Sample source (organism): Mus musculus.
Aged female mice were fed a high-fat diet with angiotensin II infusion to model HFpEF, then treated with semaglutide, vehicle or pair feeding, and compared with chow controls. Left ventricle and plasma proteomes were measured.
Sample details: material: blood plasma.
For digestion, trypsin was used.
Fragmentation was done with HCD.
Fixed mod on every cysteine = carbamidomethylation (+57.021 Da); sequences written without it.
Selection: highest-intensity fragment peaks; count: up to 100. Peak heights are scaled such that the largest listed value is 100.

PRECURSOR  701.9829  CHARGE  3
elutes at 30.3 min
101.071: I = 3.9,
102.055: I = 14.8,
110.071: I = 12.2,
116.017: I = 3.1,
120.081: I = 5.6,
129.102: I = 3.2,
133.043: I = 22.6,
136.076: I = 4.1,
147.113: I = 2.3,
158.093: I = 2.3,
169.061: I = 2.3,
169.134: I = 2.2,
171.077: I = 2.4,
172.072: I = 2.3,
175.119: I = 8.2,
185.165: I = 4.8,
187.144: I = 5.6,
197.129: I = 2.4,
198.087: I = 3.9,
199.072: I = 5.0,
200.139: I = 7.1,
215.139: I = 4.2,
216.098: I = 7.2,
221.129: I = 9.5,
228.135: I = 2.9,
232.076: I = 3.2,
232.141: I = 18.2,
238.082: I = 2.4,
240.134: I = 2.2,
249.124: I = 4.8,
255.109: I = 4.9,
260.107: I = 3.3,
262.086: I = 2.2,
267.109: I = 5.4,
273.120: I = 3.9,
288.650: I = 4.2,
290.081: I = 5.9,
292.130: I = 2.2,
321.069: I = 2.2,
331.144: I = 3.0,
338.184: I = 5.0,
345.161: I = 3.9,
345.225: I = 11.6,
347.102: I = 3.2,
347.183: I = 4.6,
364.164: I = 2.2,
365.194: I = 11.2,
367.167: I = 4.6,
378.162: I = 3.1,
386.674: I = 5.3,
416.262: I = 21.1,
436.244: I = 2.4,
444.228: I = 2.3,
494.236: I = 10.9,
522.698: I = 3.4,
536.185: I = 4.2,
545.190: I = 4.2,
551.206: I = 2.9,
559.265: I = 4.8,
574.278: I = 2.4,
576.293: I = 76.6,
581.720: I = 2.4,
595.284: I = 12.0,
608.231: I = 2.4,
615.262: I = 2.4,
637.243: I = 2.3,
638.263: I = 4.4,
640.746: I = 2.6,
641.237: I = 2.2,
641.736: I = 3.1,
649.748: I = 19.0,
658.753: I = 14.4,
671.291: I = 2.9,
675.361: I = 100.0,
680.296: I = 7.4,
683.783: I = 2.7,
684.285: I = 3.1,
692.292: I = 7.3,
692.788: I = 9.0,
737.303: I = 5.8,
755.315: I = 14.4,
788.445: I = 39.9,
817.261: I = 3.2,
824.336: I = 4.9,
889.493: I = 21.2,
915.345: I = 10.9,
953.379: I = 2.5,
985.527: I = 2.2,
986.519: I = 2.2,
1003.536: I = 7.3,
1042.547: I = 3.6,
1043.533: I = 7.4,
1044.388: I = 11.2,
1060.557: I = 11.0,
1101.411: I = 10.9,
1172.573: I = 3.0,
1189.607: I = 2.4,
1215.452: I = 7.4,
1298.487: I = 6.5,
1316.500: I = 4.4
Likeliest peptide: NLHETCCEGNTLVCALGR, probability 0.99
PTMs: only the fixed ones; Formula: C83H138N28O30S3; Monoisotopic mass: 2102.9296 Da; Precursor mass error: -1.3 ppm; Matched intensity: 81%; Bonds covered: 16 of 17; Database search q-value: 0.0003; Taxon: Mus musculus; Stretches of unproven order: N1-L2
Ion assignments: 102.055 -> imm. E; 110.071 -> imm. H; 133.043 -> imm. C(cam); 158.093 -> y1-NH3; 172.072 -> internal-GN; 175.119 -> y1; 187.144 -> internal-TL-CO; 197.129 -> internal-TL-H2O; 198.087 -> internal-NT-H2O; 200.139 -> a2; 215.139 -> internal-TL; 216.098 -> internal-NT; 228.135 -> b2; 232.076 -> internal-CA; 232.141 -> y2; 255.109 -> internal-GNT-H2O; 260.107 -> internal-VC; 262.086 -> internal-TC; 267.109 -> internal-HE; 273.120 -> internal-GNT; 288.650 -> y5++; 290.081 -> internal-CE; 321.069 -> internal-CC; 331.144 -> internal-VCA; 338.184 -> y6++; 345.161 -> internal-CAL; 345.225 -> y3; 347.102 -> internal-CEG; 347.183 -> b3-H2O; 365.194 -> b3; 378.162 -> b6++; 416.262 -> y4; 436.244 -> y8-H2O++; 444.228 -> internal-LVCA; 494.236 -> b4; 522.698 -> b8++; 551.206 -> b9++; 559.265 -> y5-NH3; 576.293 -> y5; 595.284 -> b5; 608.231 -> b10++; 649.748 -> b11-H2O++; 658.753 -> b11++; 675.361 -> y6; 737.303 -> b6-H2O; 755.315 -> b6; 788.445 -> y7; 889.493 -> y8; 915.345 -> b7; 985.527 -> y9-H2O; 986.519 -> y9-NH3; 1003.536 -> y9; 1042.547 -> y10-H2O; 1043.533 -> y10-NH3; 1044.388 -> b8; 1060.557 -> y10; 1101.411 -> b9; 1172.573 -> y11-NH3; 1189.607 -> y11; 1215.452 -> b10; 1298.487 -> b11-H2O; 1316.500 -> b11